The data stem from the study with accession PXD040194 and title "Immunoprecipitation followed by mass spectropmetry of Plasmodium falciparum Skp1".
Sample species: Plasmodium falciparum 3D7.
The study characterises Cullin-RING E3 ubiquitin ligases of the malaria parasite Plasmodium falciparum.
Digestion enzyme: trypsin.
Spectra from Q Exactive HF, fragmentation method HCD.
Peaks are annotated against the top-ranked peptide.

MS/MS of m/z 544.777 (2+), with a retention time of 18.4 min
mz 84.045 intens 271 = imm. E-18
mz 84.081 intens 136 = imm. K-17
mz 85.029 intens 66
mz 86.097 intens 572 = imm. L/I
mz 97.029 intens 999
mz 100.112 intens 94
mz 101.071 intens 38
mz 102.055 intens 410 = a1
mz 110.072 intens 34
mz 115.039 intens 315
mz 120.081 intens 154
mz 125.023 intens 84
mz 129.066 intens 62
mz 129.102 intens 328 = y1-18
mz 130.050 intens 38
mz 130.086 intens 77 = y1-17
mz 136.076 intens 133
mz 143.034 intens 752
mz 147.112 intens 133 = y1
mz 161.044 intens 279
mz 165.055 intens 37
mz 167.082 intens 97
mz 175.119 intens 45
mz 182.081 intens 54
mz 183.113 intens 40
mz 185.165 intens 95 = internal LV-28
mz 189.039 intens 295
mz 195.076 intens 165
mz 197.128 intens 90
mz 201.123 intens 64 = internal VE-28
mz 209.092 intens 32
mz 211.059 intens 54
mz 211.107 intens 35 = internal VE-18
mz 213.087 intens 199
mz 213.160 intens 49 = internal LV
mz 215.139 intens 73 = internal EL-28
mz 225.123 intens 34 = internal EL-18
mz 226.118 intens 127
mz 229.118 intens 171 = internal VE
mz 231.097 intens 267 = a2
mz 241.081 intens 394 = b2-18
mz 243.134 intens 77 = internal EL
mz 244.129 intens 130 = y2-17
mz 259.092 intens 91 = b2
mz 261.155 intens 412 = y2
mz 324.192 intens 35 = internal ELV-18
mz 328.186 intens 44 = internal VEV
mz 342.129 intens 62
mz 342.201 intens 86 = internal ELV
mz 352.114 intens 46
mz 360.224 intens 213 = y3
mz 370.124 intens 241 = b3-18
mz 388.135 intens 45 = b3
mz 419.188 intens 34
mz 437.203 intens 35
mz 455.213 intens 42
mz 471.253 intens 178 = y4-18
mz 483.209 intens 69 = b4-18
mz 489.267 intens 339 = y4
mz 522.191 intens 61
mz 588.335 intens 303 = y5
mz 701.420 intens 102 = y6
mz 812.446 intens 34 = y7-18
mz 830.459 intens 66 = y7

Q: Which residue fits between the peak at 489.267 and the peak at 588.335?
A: Delta = 99.068; match: valine (V) (residue mass 99.068).

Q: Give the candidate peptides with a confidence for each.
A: EEELVEVNK, 99%

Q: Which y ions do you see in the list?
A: y1, y2, y3, y4, y5, y6 and y7.

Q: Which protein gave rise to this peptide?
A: Circumsporozoite protein-related antigen (P04923), residues 61 to 69; it is shared, with other genes numbering 3.

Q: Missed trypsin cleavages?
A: There are none.